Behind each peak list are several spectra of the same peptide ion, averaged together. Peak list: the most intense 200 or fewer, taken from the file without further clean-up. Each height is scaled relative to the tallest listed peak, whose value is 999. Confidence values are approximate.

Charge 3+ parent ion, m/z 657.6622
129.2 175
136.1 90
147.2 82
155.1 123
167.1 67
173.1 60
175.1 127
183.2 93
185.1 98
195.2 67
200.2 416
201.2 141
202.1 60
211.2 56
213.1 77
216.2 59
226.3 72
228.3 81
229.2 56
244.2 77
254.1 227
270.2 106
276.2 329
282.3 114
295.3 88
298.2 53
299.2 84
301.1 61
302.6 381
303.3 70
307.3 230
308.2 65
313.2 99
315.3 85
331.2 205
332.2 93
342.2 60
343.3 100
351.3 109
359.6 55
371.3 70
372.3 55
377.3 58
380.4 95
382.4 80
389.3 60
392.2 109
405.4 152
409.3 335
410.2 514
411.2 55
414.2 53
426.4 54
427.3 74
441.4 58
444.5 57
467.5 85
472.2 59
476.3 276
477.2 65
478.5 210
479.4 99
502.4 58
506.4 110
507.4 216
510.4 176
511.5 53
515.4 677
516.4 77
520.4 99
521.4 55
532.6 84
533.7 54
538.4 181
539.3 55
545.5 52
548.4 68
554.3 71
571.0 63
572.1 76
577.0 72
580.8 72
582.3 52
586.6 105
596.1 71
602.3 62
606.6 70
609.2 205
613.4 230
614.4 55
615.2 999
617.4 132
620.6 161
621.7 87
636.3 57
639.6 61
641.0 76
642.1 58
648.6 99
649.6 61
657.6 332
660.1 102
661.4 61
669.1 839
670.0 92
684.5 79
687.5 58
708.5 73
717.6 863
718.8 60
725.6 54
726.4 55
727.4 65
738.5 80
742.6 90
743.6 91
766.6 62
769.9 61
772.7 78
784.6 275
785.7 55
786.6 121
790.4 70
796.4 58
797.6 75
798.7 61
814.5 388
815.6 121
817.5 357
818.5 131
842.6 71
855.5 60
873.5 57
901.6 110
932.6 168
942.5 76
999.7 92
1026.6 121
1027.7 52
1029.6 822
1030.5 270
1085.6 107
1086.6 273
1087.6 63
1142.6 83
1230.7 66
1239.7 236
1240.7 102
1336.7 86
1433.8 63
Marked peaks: 129.2 [b2], 175.1 [y1], 226.3 [b3], 276.2 [y2], 295.3 [a4], 307.3 [y5++], 392.2 [b5-H2O], 405.4 [y3], 409.3 [y7++], 410.2 [b5], 411.2 [b5 isotope], 476.3 [y4], 477.2 [y4 isotope], 506.4 [y9-H2O++], 515.4 [y9++], 520.4 [b11++], 538.4 [b6], 539.3 [b6 isotope], 613.4 [y5], 614.4 [y5 isotope], 615.2 [y17+++], 617.4 [b7-H2O], 620.6 [y11++], 669.1 [y12++], 717.6 [y13++], 817.5 [y7], 818.5 [y7 isotope], 873.5 [y16++], 932.6 [y8], 942.5 [b10], 1029.6 [y9], 1030.5 [y9 isotope], 1142.6 [y10], 1239.7 [y11], 1240.7 [y11 isotope], 1336.7 [y12], 1433.8 [y13]
Interpretation: GAPPSQPPPLPDGFHAETR
Chance of being right: 0.99
Other candidates: none close
Modified residues: none
Molecular formula: C88H131N25O27
Monoisotopic mass: 1969.9646 Da
Matched intensity: 46%
Cleavages seen: 15 of 18

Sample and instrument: The sample under study is from Zea mays. For these spectra the fragmentation method was HCD. Fragment m/z values are accurate only to about 0.5.